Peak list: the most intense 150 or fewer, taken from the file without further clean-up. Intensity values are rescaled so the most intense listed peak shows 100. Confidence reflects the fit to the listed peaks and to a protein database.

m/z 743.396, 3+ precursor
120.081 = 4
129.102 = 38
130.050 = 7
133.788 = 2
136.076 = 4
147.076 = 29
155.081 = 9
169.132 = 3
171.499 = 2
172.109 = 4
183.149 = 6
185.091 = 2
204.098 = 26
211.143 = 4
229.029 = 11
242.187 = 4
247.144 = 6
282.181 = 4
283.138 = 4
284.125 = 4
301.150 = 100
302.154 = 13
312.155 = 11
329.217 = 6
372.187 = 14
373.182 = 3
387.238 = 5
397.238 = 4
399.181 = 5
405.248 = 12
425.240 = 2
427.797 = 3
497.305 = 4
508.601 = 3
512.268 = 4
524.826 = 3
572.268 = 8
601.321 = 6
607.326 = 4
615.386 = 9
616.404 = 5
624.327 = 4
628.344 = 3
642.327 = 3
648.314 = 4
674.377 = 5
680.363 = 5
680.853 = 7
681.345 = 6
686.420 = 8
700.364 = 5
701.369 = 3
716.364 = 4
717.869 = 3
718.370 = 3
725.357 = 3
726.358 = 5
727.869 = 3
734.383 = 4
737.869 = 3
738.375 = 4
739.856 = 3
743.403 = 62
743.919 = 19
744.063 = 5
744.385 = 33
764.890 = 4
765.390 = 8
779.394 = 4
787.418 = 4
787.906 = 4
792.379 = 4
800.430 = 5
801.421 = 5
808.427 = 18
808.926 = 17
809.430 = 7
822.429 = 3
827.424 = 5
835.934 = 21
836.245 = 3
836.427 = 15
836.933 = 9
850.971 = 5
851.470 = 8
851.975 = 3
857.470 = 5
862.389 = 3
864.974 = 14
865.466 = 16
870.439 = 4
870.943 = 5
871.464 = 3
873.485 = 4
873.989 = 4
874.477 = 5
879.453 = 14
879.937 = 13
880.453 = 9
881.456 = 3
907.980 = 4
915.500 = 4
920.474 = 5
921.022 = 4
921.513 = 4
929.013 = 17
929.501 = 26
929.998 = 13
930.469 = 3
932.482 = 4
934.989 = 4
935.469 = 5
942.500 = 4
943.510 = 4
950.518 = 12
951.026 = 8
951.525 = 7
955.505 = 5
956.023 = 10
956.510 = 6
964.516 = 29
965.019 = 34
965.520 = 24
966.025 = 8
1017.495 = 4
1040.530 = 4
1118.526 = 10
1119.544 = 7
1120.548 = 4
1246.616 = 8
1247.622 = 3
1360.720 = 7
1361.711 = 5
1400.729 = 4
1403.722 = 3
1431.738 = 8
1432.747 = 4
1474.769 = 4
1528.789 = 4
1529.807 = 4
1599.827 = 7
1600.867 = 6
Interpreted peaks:
m/z 147.076: y(1) +Q
m/z 204.098: y(2) +G
m/z 301.150: y(3) +P
m/z 372.187: y(4) +A
m/z 329.217: b(3) +KSL
m/z 497.305: b(5) +PA
m/z 524.826: b(10)²⁺
m/z 674.377: b(13)²⁺ +PDS
m/z 808.427: b(17)²⁺
m/z 864.974: b(18)²⁺ +L
m/z 929.013: b(19)²⁺ +Q
m/z 964.516: b(20)²⁺ +A
m/z 130.050: y(1)-NH3
m/z 283.138: y(3)-H2O
m/z 284.125: y(3)-NH3
m/z 920.474: b(19)-NH3²⁺
m/z 955.505: b(20)-H2O²⁺
m/z 956.023: b(20)-NH3²⁺
m/z 282.181: internal LPA
m/z 302.154: y(3)+i
m/z 808.926: b(17)²⁺+i
m/z 809.430: b(17)²⁺+2i
m/z 965.019: b(20)²⁺+i
m/z 965.520: b(20)²⁺+2i
m/z 966.025: b(20)²⁺+3i
Proposed peptide: KSLPAPVAQRPDSPGGGLQAPGQ
Confidence: 90%
Elemental formula: C96H158N30O31
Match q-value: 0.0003
Precursor neutral mass: 2227.166 Da

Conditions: Derived from Homo sapiens. Enzymatic digestion was performed using Lys-N. Precursors were fragmented using HCD; instrument: Orbitrap Eclipse.